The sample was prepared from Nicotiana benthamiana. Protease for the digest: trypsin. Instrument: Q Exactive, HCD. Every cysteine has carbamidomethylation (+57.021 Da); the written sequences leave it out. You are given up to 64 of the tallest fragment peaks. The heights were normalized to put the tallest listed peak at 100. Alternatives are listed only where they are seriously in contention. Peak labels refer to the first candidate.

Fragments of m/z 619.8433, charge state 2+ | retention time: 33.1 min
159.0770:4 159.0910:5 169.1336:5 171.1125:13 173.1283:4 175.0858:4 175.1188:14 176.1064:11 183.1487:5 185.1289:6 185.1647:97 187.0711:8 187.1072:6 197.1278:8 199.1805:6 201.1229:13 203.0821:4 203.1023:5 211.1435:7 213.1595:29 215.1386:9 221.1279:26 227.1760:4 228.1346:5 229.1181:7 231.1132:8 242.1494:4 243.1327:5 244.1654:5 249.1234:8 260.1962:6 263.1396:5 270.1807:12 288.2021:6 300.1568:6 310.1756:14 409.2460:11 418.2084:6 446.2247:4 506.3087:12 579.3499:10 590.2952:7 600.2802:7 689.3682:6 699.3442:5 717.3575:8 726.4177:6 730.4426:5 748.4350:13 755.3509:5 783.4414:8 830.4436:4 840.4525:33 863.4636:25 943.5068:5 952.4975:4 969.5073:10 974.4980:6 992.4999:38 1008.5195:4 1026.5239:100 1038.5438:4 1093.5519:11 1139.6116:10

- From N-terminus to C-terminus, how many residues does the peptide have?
  12 residues long.

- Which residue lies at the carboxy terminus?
  That is lysine (K).

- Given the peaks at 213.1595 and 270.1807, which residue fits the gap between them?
  For a gap of 57.0212, the match is glycine (G), with residue mass 57.0215.

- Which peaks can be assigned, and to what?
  {"y2 +YK": 310.1756, "y3 +V": 409.2460, "y5 +GI": 579.3499, "y6 +F": 726.4177, "y7 +G": 783.4414, "y8 +G": 840.4525, "y9 +E": 969.5073, "y10 +G": 1026.5239, "y11 +L": 1139.6116, "b2 +VL": 213.1595, "b3 +G": 270.1807, "b8": 717.3575, "b9 +I": 830.4436, "y10-H2O": 1008.5195, "b8-H2O": 699.3442, "a2": 185.1647, "int. GE-CO": 159.0770, "int. LG": 171.1125, "int. GE": 187.0711, "int. VY": 263.1396, "int. LGE": 300.1568}

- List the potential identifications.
  VLGEGGFGIVYK, near certain, 99%

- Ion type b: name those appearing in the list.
  b2, b3, b8 and b9.